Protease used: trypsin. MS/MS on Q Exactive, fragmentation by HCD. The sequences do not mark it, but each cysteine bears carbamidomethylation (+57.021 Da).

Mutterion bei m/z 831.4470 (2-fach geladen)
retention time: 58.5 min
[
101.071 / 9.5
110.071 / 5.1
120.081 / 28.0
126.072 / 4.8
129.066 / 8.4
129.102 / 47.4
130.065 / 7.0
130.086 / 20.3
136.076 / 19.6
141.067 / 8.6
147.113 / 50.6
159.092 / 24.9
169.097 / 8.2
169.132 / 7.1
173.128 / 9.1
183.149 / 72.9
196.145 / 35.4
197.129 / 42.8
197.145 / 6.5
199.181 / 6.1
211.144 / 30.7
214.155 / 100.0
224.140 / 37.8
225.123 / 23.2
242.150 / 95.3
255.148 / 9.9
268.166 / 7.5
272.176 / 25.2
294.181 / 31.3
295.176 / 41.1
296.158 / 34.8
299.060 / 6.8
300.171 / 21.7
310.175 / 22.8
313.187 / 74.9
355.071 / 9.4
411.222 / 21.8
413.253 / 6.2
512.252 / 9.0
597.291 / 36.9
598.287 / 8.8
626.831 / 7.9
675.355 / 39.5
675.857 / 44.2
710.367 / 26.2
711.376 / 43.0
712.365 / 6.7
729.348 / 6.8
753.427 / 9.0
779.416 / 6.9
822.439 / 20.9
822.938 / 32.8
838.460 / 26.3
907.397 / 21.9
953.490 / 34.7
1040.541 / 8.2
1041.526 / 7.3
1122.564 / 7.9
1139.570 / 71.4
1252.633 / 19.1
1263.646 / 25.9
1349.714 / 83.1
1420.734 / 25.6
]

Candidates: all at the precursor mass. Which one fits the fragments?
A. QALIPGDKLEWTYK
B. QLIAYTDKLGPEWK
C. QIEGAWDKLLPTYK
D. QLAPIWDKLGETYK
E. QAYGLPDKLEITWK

Chosen: D (QLAPIWDKLGETYK).

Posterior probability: 99%
Labelled peaks: a2 = 214.155 | b2 = 242.150 | y11 = 1349.714 | b3 = 313.187 | int. PI-CO = 183.149 | y9 = 1139.570 | y1 = 147.113 | y1-H2O = 129.102 | y11++ M+1 = 675.857 | b3-H2O = 295.176 | y11++ = 675.355 | b2-H2O = 224.140 | y5 = 597.291 | b3-NH3 = 296.158 | y8 = 953.490 | precursor-NH3++ = 822.938 | int. PI = 211.144 | y7 = 838.460 | y6 = 710.367 | y12 = 1420.734 | int. IW-CO = 272.176 | imm(W) = 159.092 | b2-NH3 = 225.123 | y2 = 310.175 | y3 = 411.222 | int. IW = 300.171 | precursor-H2O++ = 822.439 | y1-NH3 = 130.086 | imm(Y) = 136.076 | a1 = 101.071 | int. PIWDKL = 753.427 | int. PIWD = 512.252 | int. AP = 169.097 | y10++ = 626.831